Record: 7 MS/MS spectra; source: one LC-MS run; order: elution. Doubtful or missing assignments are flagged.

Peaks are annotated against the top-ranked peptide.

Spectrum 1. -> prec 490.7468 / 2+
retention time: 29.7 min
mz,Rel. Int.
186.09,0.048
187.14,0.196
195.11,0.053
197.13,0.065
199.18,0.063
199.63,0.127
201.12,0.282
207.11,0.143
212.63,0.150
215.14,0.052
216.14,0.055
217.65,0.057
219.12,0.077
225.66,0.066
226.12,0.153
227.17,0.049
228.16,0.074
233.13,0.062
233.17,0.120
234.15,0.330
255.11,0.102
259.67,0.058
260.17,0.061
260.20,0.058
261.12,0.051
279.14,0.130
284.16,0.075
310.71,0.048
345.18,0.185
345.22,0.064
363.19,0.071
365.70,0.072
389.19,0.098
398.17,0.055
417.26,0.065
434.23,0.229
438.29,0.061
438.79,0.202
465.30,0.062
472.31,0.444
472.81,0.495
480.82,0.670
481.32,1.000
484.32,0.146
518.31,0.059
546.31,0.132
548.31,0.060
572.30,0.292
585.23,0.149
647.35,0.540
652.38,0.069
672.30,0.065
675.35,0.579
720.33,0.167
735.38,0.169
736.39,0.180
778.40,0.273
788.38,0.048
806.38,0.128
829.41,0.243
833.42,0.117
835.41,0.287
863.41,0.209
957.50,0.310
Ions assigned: y6 at 720.33 | y7 at 833.42 | b3 at 417.26 | b4 at 546.31 | b5 at 675.35 | b6 at 806.38 | b7 at 863.41 | b6-H2O at 788.38 | a2 at 233.17 | a4 at 518.31 | a5 at 647.35 | a6 at 778.40 | a7 at 835.41
Peptide call: FLREEMGV, probability 0.90
PTMs: none
Bond coverage: 7 of 7
Precursor neutral mass: 979.479 Da

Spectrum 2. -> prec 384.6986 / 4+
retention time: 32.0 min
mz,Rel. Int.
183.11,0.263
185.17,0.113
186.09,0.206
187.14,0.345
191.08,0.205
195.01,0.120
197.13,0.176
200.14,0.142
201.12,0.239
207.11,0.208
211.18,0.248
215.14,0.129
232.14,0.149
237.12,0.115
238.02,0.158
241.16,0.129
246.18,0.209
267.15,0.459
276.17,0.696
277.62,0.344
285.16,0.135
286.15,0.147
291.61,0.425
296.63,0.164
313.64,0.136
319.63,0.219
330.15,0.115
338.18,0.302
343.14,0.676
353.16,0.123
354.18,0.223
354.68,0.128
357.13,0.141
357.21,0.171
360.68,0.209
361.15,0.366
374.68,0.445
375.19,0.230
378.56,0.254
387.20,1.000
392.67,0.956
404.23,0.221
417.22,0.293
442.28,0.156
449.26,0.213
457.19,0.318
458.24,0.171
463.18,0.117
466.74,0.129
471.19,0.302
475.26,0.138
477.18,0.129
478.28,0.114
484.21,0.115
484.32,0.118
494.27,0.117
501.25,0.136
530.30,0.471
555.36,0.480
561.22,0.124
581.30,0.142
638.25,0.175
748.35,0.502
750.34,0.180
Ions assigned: y2 at 276.17 | y3 at 404.23 | y4 at 475.26 | y9^2 at 494.27 | b3 at 285.16 | b7 at 748.35 | y3-NH3 at 387.20 | y4-NH3 at 458.24 | b3-H2O at 267.15
Peptide call: VANLEAQLAEAQTR plus a sodium ion in place of a proton (+21.982 Da), site not determined, probability 0.40
Precursor neutral mass: 1534.765 Da

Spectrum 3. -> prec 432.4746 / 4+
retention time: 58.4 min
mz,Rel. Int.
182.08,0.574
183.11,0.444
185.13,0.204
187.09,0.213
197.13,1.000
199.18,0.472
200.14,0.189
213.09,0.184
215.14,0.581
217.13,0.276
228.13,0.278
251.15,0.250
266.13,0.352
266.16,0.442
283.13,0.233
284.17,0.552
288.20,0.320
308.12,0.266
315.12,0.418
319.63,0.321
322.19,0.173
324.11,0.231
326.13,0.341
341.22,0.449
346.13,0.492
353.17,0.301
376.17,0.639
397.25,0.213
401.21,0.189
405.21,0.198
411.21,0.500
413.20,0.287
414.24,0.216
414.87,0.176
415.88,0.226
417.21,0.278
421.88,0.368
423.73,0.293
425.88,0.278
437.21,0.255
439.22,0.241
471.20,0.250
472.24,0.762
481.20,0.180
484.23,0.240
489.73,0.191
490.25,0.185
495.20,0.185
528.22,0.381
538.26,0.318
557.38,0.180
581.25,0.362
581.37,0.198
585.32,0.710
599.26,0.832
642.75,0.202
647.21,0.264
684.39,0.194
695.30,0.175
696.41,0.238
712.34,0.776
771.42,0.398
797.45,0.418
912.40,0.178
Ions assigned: y2 at 284.17 | y4 at 472.24 | y5 at 585.32 | y6 at 684.39 | y7 at 771.42 | y11^3 at 401.21 | b2 at 185.13 | b7 at 712.34 | y2-H2O at 266.16
Peptide call: IAGHFADPFSVLGMHK, probability 0.99
PTMs: none
Bond coverage: 8 of 15
Precursor neutral mass: 1725.869 Da

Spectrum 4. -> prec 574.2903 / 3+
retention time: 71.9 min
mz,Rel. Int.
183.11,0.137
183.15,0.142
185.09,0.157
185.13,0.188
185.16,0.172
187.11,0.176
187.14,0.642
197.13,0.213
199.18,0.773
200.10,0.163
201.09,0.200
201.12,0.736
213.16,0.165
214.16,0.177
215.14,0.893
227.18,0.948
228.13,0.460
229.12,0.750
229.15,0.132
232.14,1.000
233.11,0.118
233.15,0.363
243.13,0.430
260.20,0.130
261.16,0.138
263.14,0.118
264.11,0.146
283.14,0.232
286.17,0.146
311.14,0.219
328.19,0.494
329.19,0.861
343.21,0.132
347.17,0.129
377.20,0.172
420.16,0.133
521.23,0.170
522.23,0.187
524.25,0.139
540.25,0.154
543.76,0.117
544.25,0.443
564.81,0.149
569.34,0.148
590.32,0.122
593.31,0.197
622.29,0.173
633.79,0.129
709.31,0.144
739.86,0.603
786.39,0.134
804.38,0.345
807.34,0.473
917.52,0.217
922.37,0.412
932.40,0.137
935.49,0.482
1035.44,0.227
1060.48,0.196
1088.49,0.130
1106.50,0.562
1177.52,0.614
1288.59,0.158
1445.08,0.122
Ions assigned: y2 at 232.14 | y3 at 347.17 | y5 at 593.31 | y9^2 at 521.23 | y13^2 at 739.86 | y14^2 at 804.38 | b2 at 243.13 | a2 at 215.14
Peptide call: LELINPPEEAFVDGR + a sodium ion in place of a proton (+21.982 Da) (site open), probability 0.40
Precursor neutral mass: 1719.849 Da

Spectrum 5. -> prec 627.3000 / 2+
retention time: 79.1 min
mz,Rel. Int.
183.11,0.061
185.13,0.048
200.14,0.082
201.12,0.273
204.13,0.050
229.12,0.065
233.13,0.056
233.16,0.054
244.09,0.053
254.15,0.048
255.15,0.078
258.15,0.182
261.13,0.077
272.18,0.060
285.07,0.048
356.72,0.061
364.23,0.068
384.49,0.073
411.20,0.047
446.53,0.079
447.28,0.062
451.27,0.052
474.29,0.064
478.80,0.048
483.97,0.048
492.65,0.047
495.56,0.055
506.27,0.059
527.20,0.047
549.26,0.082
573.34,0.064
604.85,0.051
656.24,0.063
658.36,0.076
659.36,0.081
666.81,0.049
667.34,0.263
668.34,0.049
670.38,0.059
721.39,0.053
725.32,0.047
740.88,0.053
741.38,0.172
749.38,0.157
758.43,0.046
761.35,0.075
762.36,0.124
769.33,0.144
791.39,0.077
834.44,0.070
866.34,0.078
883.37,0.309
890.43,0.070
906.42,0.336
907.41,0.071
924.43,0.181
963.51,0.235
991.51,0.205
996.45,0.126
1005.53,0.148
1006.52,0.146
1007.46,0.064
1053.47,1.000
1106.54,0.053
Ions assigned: y4 at 527.20 | y5 at 656.24 | y6 at 769.33 | y7 at 883.37 | y8 at 996.45 | y9 at 1053.47 | b2 at 201.12 | b3 at 258.15 | b9 at 991.51 | b10 at 1106.54 | y7-NH3 at 866.34 | b2-H2O at 183.11 | a9 at 963.51
Peptide call: SLGINIELEDE + a sodium ion in place of a proton (+21.982 Da) (site open), probability 0.90
Precursor neutral mass: 1252.585 Da

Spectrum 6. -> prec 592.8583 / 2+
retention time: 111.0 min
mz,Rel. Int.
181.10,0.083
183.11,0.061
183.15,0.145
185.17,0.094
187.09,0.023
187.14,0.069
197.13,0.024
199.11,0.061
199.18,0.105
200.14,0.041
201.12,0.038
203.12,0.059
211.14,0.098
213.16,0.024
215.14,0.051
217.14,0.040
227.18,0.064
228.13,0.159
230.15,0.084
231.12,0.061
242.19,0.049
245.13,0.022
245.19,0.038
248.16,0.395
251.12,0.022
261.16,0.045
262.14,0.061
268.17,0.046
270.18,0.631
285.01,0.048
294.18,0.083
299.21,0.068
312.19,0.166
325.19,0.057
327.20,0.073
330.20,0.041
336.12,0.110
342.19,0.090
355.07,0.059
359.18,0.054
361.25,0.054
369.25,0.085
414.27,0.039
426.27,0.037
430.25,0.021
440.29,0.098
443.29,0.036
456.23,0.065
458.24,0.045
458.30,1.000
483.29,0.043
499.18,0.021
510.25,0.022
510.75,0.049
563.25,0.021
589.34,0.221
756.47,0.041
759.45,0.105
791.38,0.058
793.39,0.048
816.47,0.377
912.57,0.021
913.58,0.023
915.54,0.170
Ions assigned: y2 at 248.16 | y3 at 361.25 | y4 at 458.30 | y5 at 589.34 | y7 at 759.45 | y8 at 816.47 | y9 at 915.54 | b2 at 270.18 | b3 at 369.25 | b4 at 426.27 | b5 at 483.29 | y2-H2O at 230.15 | y4-H2O at 440.29 | a2 at 242.19 | int PI-CO at 183.15 | int IV-CO at 185.17 | int IT-CO at 187.14 | int IT-H2O at 197.13 | int PI at 211.14 | int IV at 213.16 | int IT at 215.14 | int IM-CO at 217.14 | int GGI at 228.13 | int IM at 245.13 | int PIT-H2O at 294.18 | int PIT at 312.19 | int IVGG at 327.20 | int IMP at 342.19 | int GGIM at 359.18
Peptide call: [Carbamyl]-IIVGGIMPITK, probability 0.85
PTMs: carbamylation on the N-terminus
Bond coverage: 8 of 10
Precursor neutral mass: 1183.702 Da

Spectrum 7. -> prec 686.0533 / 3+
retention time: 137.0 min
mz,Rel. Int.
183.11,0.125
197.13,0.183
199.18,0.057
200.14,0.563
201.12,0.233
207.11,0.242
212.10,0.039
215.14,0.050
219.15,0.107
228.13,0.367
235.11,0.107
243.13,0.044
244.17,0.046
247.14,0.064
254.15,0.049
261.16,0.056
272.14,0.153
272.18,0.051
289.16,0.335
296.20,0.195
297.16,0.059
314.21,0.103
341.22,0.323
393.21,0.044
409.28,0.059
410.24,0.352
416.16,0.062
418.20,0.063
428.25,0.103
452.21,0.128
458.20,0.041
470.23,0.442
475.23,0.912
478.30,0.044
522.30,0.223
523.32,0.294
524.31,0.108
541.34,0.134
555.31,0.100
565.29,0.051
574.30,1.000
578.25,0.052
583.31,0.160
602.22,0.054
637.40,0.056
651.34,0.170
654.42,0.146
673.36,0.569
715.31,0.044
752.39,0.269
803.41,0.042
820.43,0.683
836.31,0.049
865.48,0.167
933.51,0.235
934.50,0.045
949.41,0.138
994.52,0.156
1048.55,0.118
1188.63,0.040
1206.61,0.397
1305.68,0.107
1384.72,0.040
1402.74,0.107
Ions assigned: y2 at 289.16 | y3 at 418.20 | y4 at 475.23 | y5 at 574.30 | y6 at 673.36 | y7 at 820.43 | y8 at 933.51 | y9 at 1048.55 | y11 at 1206.61 | y12 at 1305.68 | y13 at 1402.74 | b2 at 228.13 | b3 at 341.22 | b4 at 428.25 | b5 at 541.34 | b6 at 654.42 | y2-NH3 at 272.14 | y4-NH3 at 458.20 | y7-NH3 at 803.41 | y13-H2O at 1384.72 | b4-H2O at 410.24 | b5-H2O at 523.32 | b5-NH3 at 524.31 | b6-NH3 at 637.40 | a2 at 200.14 | int LS-H2O at 183.11 | int PV at 197.13 | int LS at 201.12 | int FV-CO at 219.15 | int FV at 247.14 | int PVG at 254.15 | int IF at 261.16 | int LLS-H2O at 296.20 | int LLS at 314.21 | int PVGTD at 470.23 | int PVGTDI at 583.31
Peptide call: NLLSLLPVGTDIFVVGENR, probability 0.99
PTMs: none
Bond coverage: 15 of 18
Precursor neutral mass: 2055.138 Da

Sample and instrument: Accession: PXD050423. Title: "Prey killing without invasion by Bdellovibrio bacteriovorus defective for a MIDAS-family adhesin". Proteomics of empty E. coli prey bdelloplasts left after predation by a Bdellovibrio bacteriovorus mutant lacking the MIDAS adhesin gene bd0875. The aim was to show that predator proteins secreted during failed invasion remain in the dead prey. A single enriched sample was analysed. Sample conditions: organism: Escherichia coli prey with Bdellovibrio bacteriovorus predator; strain: B. bacteriovorus HD100 Δbd0875 on E. coli S17-1; material: empty bdelloplasts enriched by Percoll gradient; genotype: predator deletion of bd0875 (MIDAS adhesin). Peptides were produced with trypsin as the protease. Instrument: Q Exactive (fragmentation by HCD).